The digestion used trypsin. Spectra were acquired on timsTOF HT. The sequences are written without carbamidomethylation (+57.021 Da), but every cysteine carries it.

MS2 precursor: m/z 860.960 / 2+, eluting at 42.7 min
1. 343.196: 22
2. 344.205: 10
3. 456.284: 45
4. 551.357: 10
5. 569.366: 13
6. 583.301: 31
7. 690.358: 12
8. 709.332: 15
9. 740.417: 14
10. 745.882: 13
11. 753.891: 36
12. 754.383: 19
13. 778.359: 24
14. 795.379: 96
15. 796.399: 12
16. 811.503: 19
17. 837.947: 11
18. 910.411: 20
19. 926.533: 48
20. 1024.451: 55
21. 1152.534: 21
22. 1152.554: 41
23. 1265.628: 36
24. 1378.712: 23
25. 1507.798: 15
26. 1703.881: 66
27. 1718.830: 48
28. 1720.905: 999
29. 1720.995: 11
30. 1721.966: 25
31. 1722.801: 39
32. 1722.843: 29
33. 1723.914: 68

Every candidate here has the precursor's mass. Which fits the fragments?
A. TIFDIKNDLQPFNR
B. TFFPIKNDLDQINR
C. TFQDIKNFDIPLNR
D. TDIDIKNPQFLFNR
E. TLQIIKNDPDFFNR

Which one? E, TLQIIKNDPDFFNR. A count of matched b and y ions gives 1 for A, 0 for B, 0 for C, 0 for D and 13 for E.

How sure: 99%
Assignments: 583.301 is y4, 795.379 is y6, 910.411 is y7, 1024.451 is y8, 1152.534 is y9, 1265.628 is y10, 1378.712 is y11, 753.891 is y12++, 343.196 is b3, 456.284 is b4, 569.366 is b5, 811.503 is b7, 926.533 is b8, 778.359 is y6-NH3, 551.357 is b5-H2O, 1720.905 is precursor